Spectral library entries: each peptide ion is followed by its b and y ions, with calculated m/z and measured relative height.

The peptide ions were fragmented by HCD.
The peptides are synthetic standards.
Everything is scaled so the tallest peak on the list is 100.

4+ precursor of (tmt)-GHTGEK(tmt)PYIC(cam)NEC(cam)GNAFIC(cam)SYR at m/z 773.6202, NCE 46
* x = 1247.530 | i = 5 | annotation = y10
* x = 1088.519 | i = 9 | annotation = b15++
* x = 1087.499 | i = 13 | annotation = y9
* x = 1031.498 | i = 5 | annotation = b14++
* x = 922.972 | i = 7 | annotation = b12++
* x = 916.435 | i = 13 | annotation = y7
* x = 858.451 | i = 11 | annotation = b11++
* x = 845.397 | i = 33 | annotation = y6
* x = 721.414 | i = 22 | annotation = b9++
* x = 711.362 | i = 30 | annotation = b5
* x = 698.329 | i = 36 | annotation = y5
* x = 664.872 | i = 64 | annotation = b8++
* x = 585.245 | i = 51 | annotation = y4
* x = 583.340 | i = 20 | annotation = b7++
* x = 582.320 | i = 11 | annotation = b4
* x = 534.814 | i = 100 | annotation = b6++
* x = 525.298 | i = 15 | annotation = b3
* x = 481.278 | i = 9 | annotation = b9+++
* x = 443.584 | i = 16 | annotation = b8+++
* x = 425.214 | i = 20 | annotation = y3
* x = 424.251 | i = 47 | annotation = b2
* x = 389.229 | i = 14 | annotation = b7+++
* x = 356.878 | i = 42 | annotation = b6+++
* x = 356.185 | i = 18 | annotation = b5++
* x = 338.182 | i = 17 | annotation = y2
* x = 291.664 | i = 5 | annotation = b4++
* x = 287.192 | i = 25 | annotation = b1
* x = 263.153 | i = 7 | annotation = b3++
* x = 212.629 | i = 9 | annotation = b2++
* x = 175.119 | i = 60 | annotation = y1

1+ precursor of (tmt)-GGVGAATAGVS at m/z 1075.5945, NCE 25
* x = 970.552 | i = 100 | annotation = b10
* x = 871.484 | i = 33 | annotation = b9
* x = 814.462 | i = 51 | annotation = b8
* x = 789.410 | i = 3 | annotation = y10
* x = 743.425 | i = 37 | annotation = b7
* x = 642.377 | i = 39 | annotation = b6
* x = 633.320 | i = 1 | annotation = y8
* x = 571.340 | i = 26 | annotation = b5
* x = 500.303 | i = 9 | annotation = b4
* x = 443.282 | i = 23 | annotation = b3
* x = 344.213 | i = 3 | annotation = b2
* x = 287.192 | i = 4 | annotation = b1

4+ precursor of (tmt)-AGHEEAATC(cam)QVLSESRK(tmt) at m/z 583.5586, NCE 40
* x = 1175.695 | i = 3 | annotation = y8
* x = 1047.636 | i = 6 | annotation = y7
* x = 978.476 | i = 6 | annotation = b16++
* x = 948.568 | i = 15 | annotation = y6
* x = 918.970 | i = 3 | annotation = y14++
* x = 895.447 | i = 6 | annotation = b7
* x = 854.448 | i = 9 | annotation = y13++
* x = 835.484 | i = 12 | annotation = y5
* x = 824.410 | i = 11 | annotation = b6
* x = 789.927 | i = 19 | annotation = y12++
* x = 754.409 | i = 29 | annotation = y11++
* x = 753.373 | i = 15 | annotation = b5
* x = 748.451 | i = 4 | annotation = y4
* x = 718.890 | i = 41 | annotation = y10++
* x = 668.366 | i = 41 | annotation = y9++
* x = 624.330 | i = 17 | annotation = b4
* x = 619.409 | i = 4 | annotation = y3
* x = 588.351 | i = 31 | annotation = y8++
* x = 524.322 | i = 22 | annotation = y7++
* x = 498.751 | i = 2 | annotation = b8++
* x = 495.288 | i = 73 | annotation = b3
* x = 474.787 | i = 21 | annotation = y6++
* x = 448.227 | i = 14 | annotation = b7++
* x = 418.245 | i = 11 | annotation = y5++
* x = 412.709 | i = 56 | annotation = b6++
* x = 377.190 | i = 100 | annotation = b5++
* x = 376.276 | i = 33 | annotation = y1
* x = 358.229 | i = 47 | annotation = b2
* x = 312.669 | i = 72 | annotation = b4++
* x = 310.208 | i = 19 | annotation = y3++
* x = 301.207 | i = 11 | annotation = b1
* x = 266.692 | i = 1 | annotation = y2++
* x = 248.147 | i = 63 | annotation = b3++

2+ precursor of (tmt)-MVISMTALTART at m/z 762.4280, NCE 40
* x = 1163.645 | i = 19 | annotation = y11
* x = 1076.604 | i = 7 | annotation = b8
* x = 1064.577 | i = 30 | annotation = y10
* x = 963.520 | i = 31 | annotation = b7
* x = 951.493 | i = 27 | annotation = y9
* x = 892.483 | i = 27 | annotation = b6
* x = 864.461 | i = 11 | annotation = y8
* x = 791.436 | i = 27 | annotation = b5
* x = 733.420 | i = 10 | annotation = y7
* x = 702.899 | i = 8 | annotation = b11++
* x = 660.395 | i = 43 | annotation = b4
* x = 632.373 | i = 11 | annotation = y6
* x = 573.363 | i = 42 | annotation = b3
* x = 561.336 | i = 6 | annotation = y5
* x = 460.279 | i = 73 | annotation = b2
* x = 448.251 | i = 8 | annotation = y4
* x = 361.211 | i = 100 | annotation = b1
* x = 347.204 | i = 8 | annotation = y3
* x = 276.167 | i = 9 | annotation = y2

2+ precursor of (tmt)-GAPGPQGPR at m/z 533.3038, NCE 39
* x = 794.436 | i = 35 | annotation = b7
* x = 779.416 | i = 13 | annotation = y8
* x = 737.414 | i = 48 | annotation = b6
* x = 708.379 | i = 95 | annotation = y7
* x = 611.326 | i = 8 | annotation = y6
* x = 554.305 | i = 7 | annotation = y5
* x = 512.303 | i = 100 | annotation = b4
* x = 358.229 | i = 87 | annotation = b2
* x = 329.193 | i = 25 | annotation = y3
* x = 287.192 | i = 26 | annotation = b1
* x = 272.172 | i = 9 | annotation = y2
* x = 175.119 | i = 49 | annotation = y1

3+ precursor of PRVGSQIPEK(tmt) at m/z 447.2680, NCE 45
* x = 625.342 | i = 60 | annotation = b6
* x = 602.371 | i = 70 | annotation = y3
* x = 505.318 | i = 83 | annotation = y2
* x = 497.283 | i = 46 | annotation = b5
* x = 410.251 | i = 15 | annotation = b4
* x = 376.276 | i = 100 | annotation = y1
* x = 353.230 | i = 4 | annotation = b3
* x = 313.174 | i = 1 | annotation = b6++
* x = 301.689 | i = 10 | annotation = y3++
* x = 254.161 | i = 48 | annotation = b2
* x = 205.629 | i = 4 | annotation = b4++

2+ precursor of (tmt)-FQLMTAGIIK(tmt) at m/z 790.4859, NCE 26
* x = 1204.696 | i = 67 | annotation = b9
* x = 1203.733 | i = 31 | annotation = y9
* x = 1091.612 | i = 51 | annotation = b8
* x = 1075.675 | i = 36 | annotation = y8
* x = 978.528 | i = 22 | annotation = b7
* x = 962.591 | i = 51 | annotation = y7
* x = 921.507 | i = 43 | annotation = b6
* x = 850.469 | i = 39 | annotation = b5
* x = 831.550 | i = 76 | annotation = y6
* x = 749.422 | i = 56 | annotation = b4
* x = 730.502 | i = 46 | annotation = y5
* x = 659.465 | i = 70 | annotation = y4
* x = 618.381 | i = 60 | annotation = b3
* x = 602.444 | i = 12 | annotation = y3
* x = 505.297 | i = 56 | annotation = b2
* x = 489.360 | i = 62 | annotation = y2
* x = 377.239 | i = 54 | annotation = b1
* x = 376.276 | i = 100 | annotation = y1

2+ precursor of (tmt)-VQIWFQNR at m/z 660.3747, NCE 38
* x = 1031.588 | i = 10 | annotation = b6
* x = 991.511 | i = 53 | annotation = y7
* x = 903.529 | i = 31 | annotation = b5
* x = 863.452 | i = 23 | annotation = y6
* x = 756.461 | i = 65 | annotation = b4
* x = 750.368 | i = 36 | annotation = y5
* x = 570.381 | i = 100 | annotation = b3
* x = 564.289 | i = 25 | annotation = y4
* x = 457.297 | i = 98 | annotation = b2
* x = 417.220 | i = 11 | annotation = y3
* x = 329.239 | i = 73 | annotation = b1
* x = 289.162 | i = 14 | annotation = y2
* x = 175.119 | i = 61 | annotation = y1

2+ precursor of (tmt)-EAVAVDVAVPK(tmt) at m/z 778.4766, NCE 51
* x = 913.519 | i = 3 | annotation = b7
* x = 814.451 | i = 43 | annotation = b6
* x = 699.424 | i = 9 | annotation = b5
* x = 600.355 | i = 44 | annotation = b4
* x = 529.318 | i = 62 | annotation = b3
* x = 473.328 | i = 39 | annotation = y2
* x = 430.250 | i = 98 | annotation = b2
* x = 376.276 | i = 21 | annotation = y1
* x = 359.213 | i = 100 | annotation = b1

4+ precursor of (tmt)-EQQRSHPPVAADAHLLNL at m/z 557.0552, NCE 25
* x = 1133.631 | i = 2 | annotation = y11
* x = 1036.579 | i = 2 | annotation = y10
* x = 937.510 | i = 12 | annotation = y9
* x = 866.473 | i = 5 | annotation = y8
* x = 808.921 | i = 12 | annotation = b13++
* x = 795.436 | i = 4 | annotation = y7
* x = 773.402 | i = 6 | annotation = b12++
* x = 698.706 | i = 49 | annotation = b17+++
* x = 680.370 | i = 7 | annotation = b10++
* x = 660.692 | i = 23 | annotation = b16+++
* x = 644.852 | i = 7 | annotation = b9++
* x = 623.003 | i = 22 | annotation = y17+++
* x = 615.846 | i = 27 | annotation = y12++
* x = 585.303 | i = 30 | annotation = b14+++
* x = 567.319 | i = 5 | annotation = y11++
* x = 546.791 | i = 4 | annotation = b7++
* x = 539.616 | i = 5 | annotation = b13+++
* x = 515.937 | i = 15 | annotation = b12+++
* x = 498.265 | i = 100 | annotation = b6++
* x = 477.595 | i = 7 | annotation = b11+++
* x = 472.313 | i = 2 | annotation = y4
* x = 453.916 | i = 15 | annotation = b10+++
* x = 430.237 | i = 31 | annotation = b9+++
* x = 364.863 | i = 5 | annotation = b7+++
* x = 359.229 | i = 4 | annotation = y3
* x = 246.145 | i = 10 | annotation = y2
* x = 132.102 | i = 9 | annotation = y1